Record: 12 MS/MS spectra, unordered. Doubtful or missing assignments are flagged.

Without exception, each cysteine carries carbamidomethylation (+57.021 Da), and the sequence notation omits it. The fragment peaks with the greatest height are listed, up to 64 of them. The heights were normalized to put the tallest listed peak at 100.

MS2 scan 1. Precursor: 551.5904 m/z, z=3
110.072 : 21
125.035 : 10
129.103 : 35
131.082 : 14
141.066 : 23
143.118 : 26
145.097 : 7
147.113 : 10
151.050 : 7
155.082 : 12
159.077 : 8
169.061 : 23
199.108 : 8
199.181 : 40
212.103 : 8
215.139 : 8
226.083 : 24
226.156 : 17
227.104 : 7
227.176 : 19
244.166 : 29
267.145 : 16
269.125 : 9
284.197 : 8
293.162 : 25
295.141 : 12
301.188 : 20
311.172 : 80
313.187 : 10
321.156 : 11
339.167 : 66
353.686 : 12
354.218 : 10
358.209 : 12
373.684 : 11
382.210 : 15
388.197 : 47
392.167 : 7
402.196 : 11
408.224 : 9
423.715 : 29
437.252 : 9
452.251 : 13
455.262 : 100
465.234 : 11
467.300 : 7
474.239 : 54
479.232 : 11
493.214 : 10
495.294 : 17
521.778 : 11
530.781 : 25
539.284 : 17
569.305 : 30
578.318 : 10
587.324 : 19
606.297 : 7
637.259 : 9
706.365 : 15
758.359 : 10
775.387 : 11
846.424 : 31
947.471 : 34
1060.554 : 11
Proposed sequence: SAGFKADLPEPES(ph)PK
How sure: favoured
Assignments:
y1	147.113
y2	244.166
y5	637.259
b2	159.077
b7^2	339.167
y1-H2O	129.103
y2-H2O	226.156
y3-H3PO4	313.187
y5-H3PO4	539.284
b2-H2O	141.066
b5-NH3	474.239
a2	131.082

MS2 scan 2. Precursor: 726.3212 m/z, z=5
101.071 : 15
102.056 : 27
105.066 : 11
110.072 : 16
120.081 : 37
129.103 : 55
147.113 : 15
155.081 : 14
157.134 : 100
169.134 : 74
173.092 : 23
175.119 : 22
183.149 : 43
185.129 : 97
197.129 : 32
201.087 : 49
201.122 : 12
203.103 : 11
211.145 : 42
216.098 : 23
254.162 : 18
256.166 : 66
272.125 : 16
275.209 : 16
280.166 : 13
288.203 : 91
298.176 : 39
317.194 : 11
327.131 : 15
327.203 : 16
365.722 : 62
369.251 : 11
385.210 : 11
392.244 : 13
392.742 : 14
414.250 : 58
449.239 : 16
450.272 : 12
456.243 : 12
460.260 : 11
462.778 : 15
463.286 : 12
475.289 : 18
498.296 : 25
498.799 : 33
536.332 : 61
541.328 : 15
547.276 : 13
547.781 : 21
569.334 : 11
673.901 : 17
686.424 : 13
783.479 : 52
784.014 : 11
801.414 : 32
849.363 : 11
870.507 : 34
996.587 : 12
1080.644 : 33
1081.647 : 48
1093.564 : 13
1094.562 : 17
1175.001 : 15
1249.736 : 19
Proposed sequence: ALALAEAESQPVTES(ph)EAAHDEHEDSGAPNDAEKK picked at isotope +1
How sure: uncertain
Also possible: ALALAEAESQPVT(ph)ESEAAHDEHEDSGAPNDAEKK picked at isotope +1 [outside chance]; ALALAEAESQPVTESEAAHDEHEDS(ph)GAPNDAEKK picked at isotope +1 [outside chance]; ALALAEAES(ph)QPVTESEAAHDEHEDSGAPNDAEKK picked at isotope +1 [outside chance]
These differ only in where the modification sits.
Protein match: Uncharacterized protein (NCU01283, V5IMD1)
Taxon: Neurospora crassa
Assignments (best match):
y1	147.113
y2	275.209
y4	475.289
y7	801.414
b2	185.129
b3	256.166
b4	369.251
b6	569.334
y1-H2O	129.103
b22-H2O^2	1175.001
a2	157.134
int(SGA)	216.098
int(AEA)	272.125
int(PVT-H2O)	280.166
int(PVT)	298.176
int(PND)	327.131
int(ALAE)	385.210
imm(Q)	101.071
imm(E)	102.056
imm(H)	110.072

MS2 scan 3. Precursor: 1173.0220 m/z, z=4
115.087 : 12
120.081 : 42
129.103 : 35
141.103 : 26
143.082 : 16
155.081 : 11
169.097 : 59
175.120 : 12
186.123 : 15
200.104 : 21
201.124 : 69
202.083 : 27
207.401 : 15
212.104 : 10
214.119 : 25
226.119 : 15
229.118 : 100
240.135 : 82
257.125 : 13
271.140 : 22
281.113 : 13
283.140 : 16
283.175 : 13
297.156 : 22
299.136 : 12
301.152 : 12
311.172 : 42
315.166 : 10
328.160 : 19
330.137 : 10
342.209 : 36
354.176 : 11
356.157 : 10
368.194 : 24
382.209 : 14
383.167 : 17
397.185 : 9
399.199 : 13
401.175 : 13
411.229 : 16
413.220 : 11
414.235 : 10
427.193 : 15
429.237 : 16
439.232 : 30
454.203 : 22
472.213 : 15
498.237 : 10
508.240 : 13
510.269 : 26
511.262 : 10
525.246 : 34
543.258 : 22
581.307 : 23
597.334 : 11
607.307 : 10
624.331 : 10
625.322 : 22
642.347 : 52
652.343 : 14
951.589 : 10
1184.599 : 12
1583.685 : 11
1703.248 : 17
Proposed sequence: unknown

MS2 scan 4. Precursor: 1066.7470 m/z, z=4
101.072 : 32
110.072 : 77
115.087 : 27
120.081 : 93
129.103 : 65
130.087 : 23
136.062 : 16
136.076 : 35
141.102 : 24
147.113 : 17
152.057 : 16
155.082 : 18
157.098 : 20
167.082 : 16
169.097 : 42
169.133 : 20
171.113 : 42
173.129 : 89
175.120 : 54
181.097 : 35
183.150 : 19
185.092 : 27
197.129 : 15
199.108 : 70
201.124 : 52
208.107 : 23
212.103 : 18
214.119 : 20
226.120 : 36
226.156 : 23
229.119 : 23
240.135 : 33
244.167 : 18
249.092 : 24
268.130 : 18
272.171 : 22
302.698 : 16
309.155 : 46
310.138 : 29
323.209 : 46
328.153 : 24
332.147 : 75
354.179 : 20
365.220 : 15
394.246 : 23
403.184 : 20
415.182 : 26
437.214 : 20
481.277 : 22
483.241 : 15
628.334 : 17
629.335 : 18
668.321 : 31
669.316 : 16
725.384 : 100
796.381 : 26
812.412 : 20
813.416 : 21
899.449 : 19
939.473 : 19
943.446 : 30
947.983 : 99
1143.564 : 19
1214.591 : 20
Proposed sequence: TM(ox)T(ph)PQQPAFMRPQATGYDHLPPGITSQASLFQGQGHNR picked at isotope +2
How sure: uncertain
Also possible: TM(ox)TPQQPAFMRPQATGY(ph)DHLPPGITSQASLFQGQGHNR picked at isotope +2 [outside chance]; TMT(ph)PQQPAFM(ox)RPQATGYDHLPPGITSQASLFQGQGHNR picked at isotope +2 [outside chance]
These differ only in where the modification sits.
Assignments (best match):
y1	175.120
y4	483.241
y6	668.321
y7	796.381
y8	943.446
y10	1143.564
y11	1214.591
y17^2	899.449
y18^2	947.983
b2	249.092
y15-H2O^2	813.416
y18-NH3^2	939.473
b2-CH4SO	185.092
int(PQQ)	354.179
int(LPPG)	365.220
imm(Q)	101.072
imm(H)	110.072
imm(F)	120.081
imm(Y)	136.076

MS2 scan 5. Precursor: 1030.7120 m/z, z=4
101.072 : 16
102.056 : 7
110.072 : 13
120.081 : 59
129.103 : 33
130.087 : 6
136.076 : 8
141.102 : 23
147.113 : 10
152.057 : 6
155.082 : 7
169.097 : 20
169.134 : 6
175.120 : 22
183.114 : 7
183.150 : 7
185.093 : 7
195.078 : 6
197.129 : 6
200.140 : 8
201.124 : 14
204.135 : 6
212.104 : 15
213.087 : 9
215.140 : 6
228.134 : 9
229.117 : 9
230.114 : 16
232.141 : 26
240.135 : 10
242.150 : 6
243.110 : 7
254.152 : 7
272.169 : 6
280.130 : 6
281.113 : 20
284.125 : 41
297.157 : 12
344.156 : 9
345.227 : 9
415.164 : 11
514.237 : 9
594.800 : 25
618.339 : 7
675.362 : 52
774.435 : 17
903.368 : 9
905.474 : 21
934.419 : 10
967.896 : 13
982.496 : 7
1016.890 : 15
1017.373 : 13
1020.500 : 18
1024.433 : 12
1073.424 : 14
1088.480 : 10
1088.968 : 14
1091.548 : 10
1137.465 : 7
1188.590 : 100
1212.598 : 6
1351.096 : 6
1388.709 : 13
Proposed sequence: SDS(ph)DAASRGPPTHDENGEEIQTQNISIPADMVGCIIGR picked at isotope +2
How sure: outside chance
Also possible: SDSDAAS(ph)RGPPTHDENGEEIQTQNISIPADMVGCIIGR picked at isotope +2 [outside chance]; S(ph)DSDAASRGPPTHDENGEEIQTQNISIPADMVGCIIGR picked at isotope +2 [outside chance]; SDSDAASRGPPT(ph)HDENGEEIQTQNISIPADMVGCIIGR picked at isotope +2 [outside chance]
These differ only in where the modification sits.
Protein match: KH domain RNA-binding protein (NCU06251, U9W326)
Taxon: Neurospora crassa
Assignments (best match):
y1	175.120
y2	232.141
y3	345.227
y5	618.339
y6	675.362
y7	774.435
y8	905.474
y9	1020.500
y10	1091.548
y11	1188.590
y11^2	594.800
y13	1388.709
b19^2	1016.890
b20^2	1073.424
b21^2	1137.465
b18-H3PO4^2	903.368
b19-H3PO4^2	967.896
b20-H3PO4^2	1024.433
b21-H3PO4^2	1088.480
int(PA-CO)	141.102
int(GP)	155.082
int(PA)	169.097
int(IS-H2O)	183.114
int(NI-CO)	200.140
int(IS)	201.124
int(QT-H2O)	212.104
int(NI)	228.134
int(QT)	230.114
int(IQ)	242.150
int(QN)	243.110
int(PAD)	284.125
int(TQN)	344.156
int(PADM)	415.164
int(PADMV)	514.237
imm(Q)	101.072
imm(E)	102.056
imm(H)	110.072

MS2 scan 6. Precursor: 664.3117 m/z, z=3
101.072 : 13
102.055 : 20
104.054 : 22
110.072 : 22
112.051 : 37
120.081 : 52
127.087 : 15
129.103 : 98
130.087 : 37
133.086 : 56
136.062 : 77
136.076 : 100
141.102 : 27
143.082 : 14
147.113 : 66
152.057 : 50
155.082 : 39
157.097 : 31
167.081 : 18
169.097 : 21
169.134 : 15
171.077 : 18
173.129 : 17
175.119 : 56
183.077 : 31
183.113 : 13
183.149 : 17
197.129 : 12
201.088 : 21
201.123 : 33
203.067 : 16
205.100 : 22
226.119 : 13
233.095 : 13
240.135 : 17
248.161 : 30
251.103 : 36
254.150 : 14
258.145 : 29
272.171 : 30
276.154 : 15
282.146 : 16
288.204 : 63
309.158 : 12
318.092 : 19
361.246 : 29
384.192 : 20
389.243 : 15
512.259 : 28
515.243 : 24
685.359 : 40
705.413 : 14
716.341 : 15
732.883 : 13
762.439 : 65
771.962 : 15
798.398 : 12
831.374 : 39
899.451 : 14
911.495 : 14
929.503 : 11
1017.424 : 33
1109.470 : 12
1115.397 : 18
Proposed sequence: GRTS(ph)QSTSDDIGSGSILTK picked at isotope +1
How sure: uncertain
Also possible: GRT(ph)SQSTSDDIGSGSILTK picked at isotope +1 [outside chance]; GRTSQS(ph)TSDDIGSGSILTK picked at isotope +1 [outside chance]; GRTSQSTS(ph)DDIGSGSILTK picked at isotope +1 [outside chance]
These differ only in where the modification sits.
Protein match: DH domain-containing protein (NCU10282, A7UW66)
Taxon: Neurospora crassa
Assignments (best match):
y1	147.113
y2	248.161
y3	361.246
y7	705.413
y8	762.439
b10	1115.397
y1-H2O	129.103
y1-NH3	130.087
b5-H3PO4	512.259
b10-H3PO4	1017.424
imm(Q)	101.072

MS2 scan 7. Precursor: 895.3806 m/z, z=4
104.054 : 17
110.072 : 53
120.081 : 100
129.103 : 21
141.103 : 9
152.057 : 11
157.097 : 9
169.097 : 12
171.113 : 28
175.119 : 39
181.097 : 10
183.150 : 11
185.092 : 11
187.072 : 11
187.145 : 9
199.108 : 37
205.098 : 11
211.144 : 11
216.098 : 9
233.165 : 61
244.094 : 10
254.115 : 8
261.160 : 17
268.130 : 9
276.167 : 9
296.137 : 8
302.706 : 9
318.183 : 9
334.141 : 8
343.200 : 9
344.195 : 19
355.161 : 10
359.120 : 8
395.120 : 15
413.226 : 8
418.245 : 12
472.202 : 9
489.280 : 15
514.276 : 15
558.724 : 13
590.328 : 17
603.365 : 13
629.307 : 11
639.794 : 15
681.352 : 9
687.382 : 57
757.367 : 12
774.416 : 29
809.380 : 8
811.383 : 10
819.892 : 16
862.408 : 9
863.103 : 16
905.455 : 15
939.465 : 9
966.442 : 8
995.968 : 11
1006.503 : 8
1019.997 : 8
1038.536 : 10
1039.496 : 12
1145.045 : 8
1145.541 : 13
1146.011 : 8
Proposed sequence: TPSS(ph)PSLNHDFFSDMSTHTNNSSTMSPTAGSVR picked at isotope +1
How sure: outside chance
Also possible: T(ph)PSSPSLNHDFFSDMSTHTNNSSTMSPTAGSVR picked at isotope +1 [outside chance]; TPSSPS(ph)LNHDFFSDMSTHTNNSSTMSPTAGSVR picked at isotope +1 [outside chance]; TPS(ph)SPSLNHDFFSDMSTHTNNSSTMSPTAGSVR picked at isotope +1 [outside chance]
These differ only in where the modification sits.
Assignments (best match):
y1	175.119
y4	418.245
y5	489.280
y6	590.328
y7	687.382
y7^2	344.195
y8	774.416
y9	905.455
y10	1006.503
b2	199.108
b10^2	558.724
b2-H2O	181.097
b3-H2O	268.130
b4-H3PO4	355.161
a2	171.113
int(PS-CO)	157.097
int(PS)	185.092
int(TN)	216.098
imm(M)	104.054
imm(H)	110.072
imm(F)	120.081

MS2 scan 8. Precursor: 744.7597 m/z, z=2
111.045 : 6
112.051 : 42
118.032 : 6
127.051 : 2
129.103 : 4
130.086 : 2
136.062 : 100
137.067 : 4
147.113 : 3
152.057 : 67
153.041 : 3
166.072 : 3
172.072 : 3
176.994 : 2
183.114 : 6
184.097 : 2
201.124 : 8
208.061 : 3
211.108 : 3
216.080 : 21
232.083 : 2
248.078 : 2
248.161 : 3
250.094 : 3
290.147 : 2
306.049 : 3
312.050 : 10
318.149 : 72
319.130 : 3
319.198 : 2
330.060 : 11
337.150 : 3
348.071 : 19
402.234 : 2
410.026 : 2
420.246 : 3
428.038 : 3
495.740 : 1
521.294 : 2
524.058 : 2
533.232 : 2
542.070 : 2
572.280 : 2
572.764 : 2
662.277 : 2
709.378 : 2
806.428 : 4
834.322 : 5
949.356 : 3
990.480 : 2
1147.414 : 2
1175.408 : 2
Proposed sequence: SGVS(ph)EDGDEQDRD
How sure: favoured
Also possible: S(ph)GVSEDGDEQDRD [outside chance]
These differ only in where the modification sits.
Protein match: Protein sip-5 (sip-5, Q7S6X4)
Taxon: Neurospora crassa
Assignments (best match):
y2	290.147
y4	533.232
y5	662.277
y7	834.322
y8	949.356
y10-H3PO4	1147.414
b2-H2O	127.051

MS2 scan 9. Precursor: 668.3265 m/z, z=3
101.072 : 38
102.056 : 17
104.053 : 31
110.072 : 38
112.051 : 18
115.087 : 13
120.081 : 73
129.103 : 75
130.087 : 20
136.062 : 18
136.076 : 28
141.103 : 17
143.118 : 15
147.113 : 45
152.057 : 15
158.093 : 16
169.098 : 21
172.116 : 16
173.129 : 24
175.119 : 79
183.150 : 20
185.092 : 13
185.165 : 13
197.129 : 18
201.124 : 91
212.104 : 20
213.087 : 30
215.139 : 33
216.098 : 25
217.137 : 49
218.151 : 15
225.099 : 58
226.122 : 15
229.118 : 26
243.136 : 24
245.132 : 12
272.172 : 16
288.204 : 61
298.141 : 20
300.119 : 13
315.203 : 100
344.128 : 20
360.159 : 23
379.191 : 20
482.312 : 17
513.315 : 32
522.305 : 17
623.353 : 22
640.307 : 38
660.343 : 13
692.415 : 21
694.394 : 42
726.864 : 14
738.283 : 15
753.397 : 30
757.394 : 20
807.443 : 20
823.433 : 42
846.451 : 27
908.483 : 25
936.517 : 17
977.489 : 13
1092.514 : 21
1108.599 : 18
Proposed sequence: YGAT(ph)PPAISQLEATSLFR picked at isotope +1
How sure: probable
Mods: phosphorylation on T4
Bonds covered: 7 of 17
Protein match: Zn(2)-C6 fungal-type domain-containing protein (NCU08063, Q7SGM0)
Taxon: Neurospora crassa
Residues the ladder does not order: Y1-A7, I8-Q10, S15-F17
Assignments:
y1	175.119
y4	522.305
y5	623.353
y6	694.394
y7	823.433
y8	936.517
b7	738.283
y1-NH3	158.093
b7-H3PO4	640.307
b8-H3PO4	753.397
imm(Q)	101.072
imm(E)	102.056
imm(F)	120.081
imm(Y)	136.076

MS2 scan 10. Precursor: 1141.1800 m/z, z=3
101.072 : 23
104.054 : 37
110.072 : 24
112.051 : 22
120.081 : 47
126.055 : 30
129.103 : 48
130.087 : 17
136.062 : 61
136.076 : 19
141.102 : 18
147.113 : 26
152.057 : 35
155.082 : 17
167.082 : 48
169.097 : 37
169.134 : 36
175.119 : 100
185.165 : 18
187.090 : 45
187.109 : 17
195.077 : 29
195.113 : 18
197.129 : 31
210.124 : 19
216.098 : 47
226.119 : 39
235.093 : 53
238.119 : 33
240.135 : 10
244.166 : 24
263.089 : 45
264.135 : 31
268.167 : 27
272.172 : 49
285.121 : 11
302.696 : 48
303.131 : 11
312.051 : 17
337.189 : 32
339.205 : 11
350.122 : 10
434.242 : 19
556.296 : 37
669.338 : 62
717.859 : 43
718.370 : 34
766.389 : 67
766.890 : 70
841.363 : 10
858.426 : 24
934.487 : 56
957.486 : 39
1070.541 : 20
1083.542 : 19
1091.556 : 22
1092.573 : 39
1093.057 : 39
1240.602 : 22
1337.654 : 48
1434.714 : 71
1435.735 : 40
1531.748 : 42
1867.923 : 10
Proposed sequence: MMSQSSEASTSSVAAPVAS(ph)PPPPADVSTNPFHR picked at isotope +1
How sure: probable
Mods: phosphorylation on S19
Bonds covered: 10 of 32
Protein match: Actin cytoskeleton-regulatory complex protein pan-1 (pan-1, Q7SAT8)
Taxon: Neurospora crassa
Residues the ladder does not order: Q4-S19, P23-D25, S27-N29, P30-H32
Assignments:
y1	175.119
y4	556.296
y7	858.426
y8	957.486
y11	1240.602
y12	1337.654
y12^2	669.338
y13	1434.714
y13^2	717.859
y14	1531.748
y14^2	766.389
b2	263.089
b3	350.122
y15-NH3^2	841.363
y18-H3PO4	1867.923
y18-H3PO4^2	934.487
a2	235.093
int(AAP)	240.135
int(APV)	268.167
int(SQS-H2O)	285.121
int(SQS)	303.131
int(VAAP)	339.205
imm(Q)	101.072
imm(M)	104.054
imm(H)	110.072
imm(F)	120.081
y14^2 iso1	766.890

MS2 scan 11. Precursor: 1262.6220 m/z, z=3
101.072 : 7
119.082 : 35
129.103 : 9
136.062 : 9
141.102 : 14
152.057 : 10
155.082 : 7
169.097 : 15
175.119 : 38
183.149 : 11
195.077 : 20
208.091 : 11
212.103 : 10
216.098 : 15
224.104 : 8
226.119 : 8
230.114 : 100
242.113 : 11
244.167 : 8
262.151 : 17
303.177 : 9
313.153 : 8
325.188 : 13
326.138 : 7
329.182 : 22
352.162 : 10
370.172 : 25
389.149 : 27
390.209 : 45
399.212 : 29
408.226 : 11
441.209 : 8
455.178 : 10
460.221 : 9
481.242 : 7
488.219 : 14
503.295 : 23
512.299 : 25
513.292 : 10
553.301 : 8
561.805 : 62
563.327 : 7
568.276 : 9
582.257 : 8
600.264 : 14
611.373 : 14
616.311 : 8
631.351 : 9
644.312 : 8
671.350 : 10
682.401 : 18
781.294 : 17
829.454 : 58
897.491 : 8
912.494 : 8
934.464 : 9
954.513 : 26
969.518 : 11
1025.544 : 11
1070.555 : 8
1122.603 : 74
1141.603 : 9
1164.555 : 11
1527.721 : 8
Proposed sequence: TEPGSQPTPTPAPINTAIPSGM(ox)VGVQATGT(ph)PTQISQR picked at isotope +2
How sure: favoured
Assignments:
y1	175.119
y2	303.177
y3	390.209
y4	503.295
y5	631.351
y7	829.454
b6	600.264
b12	1164.555
y8-H3PO4	912.494
y9-H3PO4	969.518
y10-H3PO4	1070.555
y11-H3PO4	1141.603
b6-H2O	582.257
int(ATG-H2O)	212.103
int(PGS-H2O)	224.104
int(ATG)	230.114
int(PGS)	242.113
int(SQP)	313.153
int(PIN)	325.188
int(INT)	329.182
int(PGSQ)	370.172
int(PSGM(ox))	389.149
int(PSGM(ox)V)	488.219
int(PGSQPT)	568.276
imm(Q)	101.072

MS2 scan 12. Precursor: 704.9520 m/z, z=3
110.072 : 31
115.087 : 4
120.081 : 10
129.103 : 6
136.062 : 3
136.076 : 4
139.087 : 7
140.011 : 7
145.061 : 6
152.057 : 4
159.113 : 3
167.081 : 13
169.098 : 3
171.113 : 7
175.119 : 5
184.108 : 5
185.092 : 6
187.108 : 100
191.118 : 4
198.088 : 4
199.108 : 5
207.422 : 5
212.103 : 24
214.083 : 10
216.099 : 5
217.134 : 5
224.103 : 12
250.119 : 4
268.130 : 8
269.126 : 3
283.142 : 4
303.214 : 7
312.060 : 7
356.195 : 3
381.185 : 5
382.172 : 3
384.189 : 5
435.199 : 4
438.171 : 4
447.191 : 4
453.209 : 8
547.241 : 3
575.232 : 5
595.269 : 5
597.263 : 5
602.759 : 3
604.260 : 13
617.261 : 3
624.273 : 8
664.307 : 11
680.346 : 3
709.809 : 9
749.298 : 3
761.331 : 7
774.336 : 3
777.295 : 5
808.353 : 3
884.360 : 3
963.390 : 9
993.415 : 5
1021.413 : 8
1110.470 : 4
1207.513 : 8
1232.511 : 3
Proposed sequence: SGS(ph)PTGGAPNPFSDHNEGHPA
How sure: probable
Mods: phosphorylation on S3
Error: +0.4 ppm
Bonds covered: 10 of 20
Protein match: Extracellular membrane protein CFEM domain-containing protein (NCU08681, Q7S8V4)
Taxon: Neurospora crassa
Residues the ladder does not order: S1-G2, P4-A8, P9-N10, S13-D14, N16-E17, G18-H19, P20-A21
Assignments:
y2	187.108
y4	381.185
y6	624.273
y7	761.331
y9	963.390
y10	1110.470
y11	1207.513
y11^2	604.260
y13^2	709.809
b2	145.061
b3	312.060
y2-H2O	169.098
b3-H3PO4	214.083
b8-H3PO4	597.263
b10-H3PO4	808.353
int(PT-CO)	171.113
int(PN-CO)	184.108
int(TGG-H2O)	198.088
int(PT)	199.108
int(PN)	212.103
int(TGG)	216.099
int(APN)	283.142
int(PTGGA)	384.189
int(HNEG)	438.171
int(PFSD)	447.191
imm(H)	110.072
imm(F)	120.081

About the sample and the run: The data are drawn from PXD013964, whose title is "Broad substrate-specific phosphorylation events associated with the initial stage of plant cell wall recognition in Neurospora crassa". This sample is of Neurospora crassa origin. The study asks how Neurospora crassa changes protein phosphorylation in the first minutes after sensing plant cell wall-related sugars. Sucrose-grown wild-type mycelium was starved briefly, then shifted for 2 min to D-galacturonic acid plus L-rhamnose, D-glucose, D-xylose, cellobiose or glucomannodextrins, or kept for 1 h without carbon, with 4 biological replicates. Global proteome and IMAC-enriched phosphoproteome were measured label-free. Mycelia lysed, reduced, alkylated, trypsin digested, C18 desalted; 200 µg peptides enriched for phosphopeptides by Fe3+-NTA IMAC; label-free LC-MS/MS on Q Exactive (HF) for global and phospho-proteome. The proteins underwent trypsin digestion.